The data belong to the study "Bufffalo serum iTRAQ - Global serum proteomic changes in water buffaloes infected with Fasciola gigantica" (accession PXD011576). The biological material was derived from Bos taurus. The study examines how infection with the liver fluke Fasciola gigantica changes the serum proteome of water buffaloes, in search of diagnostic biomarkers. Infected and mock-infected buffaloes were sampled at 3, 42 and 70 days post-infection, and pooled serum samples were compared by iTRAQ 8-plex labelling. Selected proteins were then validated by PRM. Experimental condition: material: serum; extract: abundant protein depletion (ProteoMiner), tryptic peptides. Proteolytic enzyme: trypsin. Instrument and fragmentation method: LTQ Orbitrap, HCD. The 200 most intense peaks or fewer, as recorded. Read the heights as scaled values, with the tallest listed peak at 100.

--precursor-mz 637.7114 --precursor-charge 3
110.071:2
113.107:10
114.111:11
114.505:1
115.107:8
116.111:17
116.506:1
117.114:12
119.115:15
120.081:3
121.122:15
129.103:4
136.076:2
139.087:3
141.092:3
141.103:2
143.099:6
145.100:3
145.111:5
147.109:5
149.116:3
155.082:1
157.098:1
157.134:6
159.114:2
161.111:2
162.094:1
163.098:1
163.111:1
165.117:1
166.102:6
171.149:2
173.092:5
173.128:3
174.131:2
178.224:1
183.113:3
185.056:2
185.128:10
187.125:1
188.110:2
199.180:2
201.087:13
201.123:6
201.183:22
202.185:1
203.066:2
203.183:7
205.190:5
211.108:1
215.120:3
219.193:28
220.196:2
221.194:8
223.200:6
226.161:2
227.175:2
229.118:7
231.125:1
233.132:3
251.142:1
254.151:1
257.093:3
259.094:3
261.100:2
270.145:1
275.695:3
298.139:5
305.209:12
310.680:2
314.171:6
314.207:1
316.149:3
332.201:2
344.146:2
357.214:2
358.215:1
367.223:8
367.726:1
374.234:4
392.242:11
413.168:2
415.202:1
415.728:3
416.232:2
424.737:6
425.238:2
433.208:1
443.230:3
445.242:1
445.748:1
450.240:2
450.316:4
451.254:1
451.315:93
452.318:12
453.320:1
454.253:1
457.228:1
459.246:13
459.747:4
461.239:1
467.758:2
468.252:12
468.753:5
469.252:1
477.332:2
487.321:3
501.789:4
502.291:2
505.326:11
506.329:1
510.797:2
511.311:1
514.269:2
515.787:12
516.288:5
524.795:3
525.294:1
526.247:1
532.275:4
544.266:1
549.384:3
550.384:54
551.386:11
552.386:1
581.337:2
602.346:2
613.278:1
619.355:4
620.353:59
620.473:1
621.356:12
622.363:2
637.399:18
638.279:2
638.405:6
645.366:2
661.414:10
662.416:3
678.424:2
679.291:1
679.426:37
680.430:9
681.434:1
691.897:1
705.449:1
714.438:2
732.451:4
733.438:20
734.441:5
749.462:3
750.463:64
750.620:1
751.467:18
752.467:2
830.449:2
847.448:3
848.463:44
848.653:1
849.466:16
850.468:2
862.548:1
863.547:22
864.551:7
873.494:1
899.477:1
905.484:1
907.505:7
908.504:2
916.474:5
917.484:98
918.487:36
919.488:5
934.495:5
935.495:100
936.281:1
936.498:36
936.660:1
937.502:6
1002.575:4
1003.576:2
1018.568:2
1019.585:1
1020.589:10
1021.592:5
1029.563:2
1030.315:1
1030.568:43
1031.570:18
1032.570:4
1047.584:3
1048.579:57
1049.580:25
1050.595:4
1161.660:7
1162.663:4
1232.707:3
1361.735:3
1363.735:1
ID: (itraq8)-SLDLDSIIAEVK(itraq8)
Match probability: 0.99
Chemical formula: C71[13C]14H147N19[15N]2O27 | Calculated mass: 1910.1186 Da | Precursor mass error: -3.2 ppm
Peak annotations: 935.495 [b6], 917.484 [b6-H2O], 451.315 [y1], 750.463 [y4], 620.353 [b3], 1048.579 [b7], 550.384 [y2], 848.463 [b5], 1030.568 [b7-H2O], 679.426 [y3], 918.487 [b6-H2O iso1], 936.498 [b6 iso1], 1049.580 [b7 iso1], 863.547 [y5], 733.438 [b4], 1031.570 [b7-H2O iso1], 751.467 [y4 iso1], 116.111 [reporter], 849.466 [b5 iso1], 119.115 [reporter], 121.122 [reporter], 201.087 [internal AE], 621.356 [b3 iso1], 117.114 [reporter], 305.209 [intact tag], 452.318 [y1 iso1], 114.111 [reporter], 505.326 [b2], 551.386 [y2 iso1], 392.242 [b1], 1020.589 [a7], 661.414 [y3-H2O], 185.128 [internal IA], 113.107 [reporter], 680.430 [y3 iso1], 115.107 [reporter], 367.223 [y4-NH3^2], 864.551 [y5 iso1], 1161.660 [b8], 229.118 [internal LD], 907.505 [a6], 937.502 [b6 iso2], 201.123 [internal SI], 157.134 [internal IA-CO], 314.171 [internal IAE], 919.488 [b6-H2O iso2], 298.139 [internal LDS-H2O], 173.092 [internal AE-CO], 1021.592 [a7 iso1], 734.441 [b4 iso1], 1162.663 [b8 iso1], 1032.570 [b7-H2O iso2], 732.451 [y4-H2O], 183.113 [internal SI-H2O], 173.128 [internal SI-CO], 1232.707 [b9], 316.149 [internal LDS], 275.695 [y2^2], 662.416 [y3-H2O iso1], 1361.735 [b10], 752.467 [y4 iso2], 850.468 [b5 iso2], 581.337 [y8-NH3^2], 344.146 [internal DLD], 199.180 [internal II-CO], 830.449 [b5-H2O], 185.056 [internal DS-H2O], 908.504 [a6 iso1], 602.346 [b3-H2O], 477.332 [a2], 227.175 [internal II], 203.066 [internal DS], 226.161 [y1^2], 622.363 [b3 iso2], 457.228 [internal LDLD], 314.207 [internal SII], 506.329 [b2 iso1], 453.320 [y1 iso2], 681.434 [y3 iso2], 367.726 [y4-NH3^2 iso1], 552.386 [y2 iso2]